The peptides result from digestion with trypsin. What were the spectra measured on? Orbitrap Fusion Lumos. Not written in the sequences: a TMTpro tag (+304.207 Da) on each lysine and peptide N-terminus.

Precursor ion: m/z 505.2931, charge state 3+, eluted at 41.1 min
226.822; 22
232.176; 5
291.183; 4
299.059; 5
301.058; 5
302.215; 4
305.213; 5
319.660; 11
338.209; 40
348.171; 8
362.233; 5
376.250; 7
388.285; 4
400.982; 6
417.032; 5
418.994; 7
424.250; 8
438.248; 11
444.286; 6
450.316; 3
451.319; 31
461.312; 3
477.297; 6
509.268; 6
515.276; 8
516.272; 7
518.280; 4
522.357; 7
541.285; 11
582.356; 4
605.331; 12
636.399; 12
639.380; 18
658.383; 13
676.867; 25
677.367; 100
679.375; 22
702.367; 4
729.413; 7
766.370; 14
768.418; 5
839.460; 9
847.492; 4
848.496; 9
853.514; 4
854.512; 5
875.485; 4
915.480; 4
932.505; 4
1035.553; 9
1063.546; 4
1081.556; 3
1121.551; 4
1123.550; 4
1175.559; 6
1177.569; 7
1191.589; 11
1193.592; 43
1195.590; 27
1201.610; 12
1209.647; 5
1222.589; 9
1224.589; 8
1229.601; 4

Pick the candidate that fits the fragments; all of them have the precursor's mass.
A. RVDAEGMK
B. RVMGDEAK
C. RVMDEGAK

A

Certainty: 0.99
Fragment matches:
451.32	y1
582.36	y2
639.38	y3
768.42	y4
839.46	y5
461.31	b1
338.21	b3^2
875.49	b5
438.25	b5^2
932.51	b6
1063.55	b7
1035.55	y7-H2O
518.28	y7-H2O^2
658.38	b3-NH3
729.41	b4-NH3
915.48	b6-NH3
847.49	a5
305.21	tag ion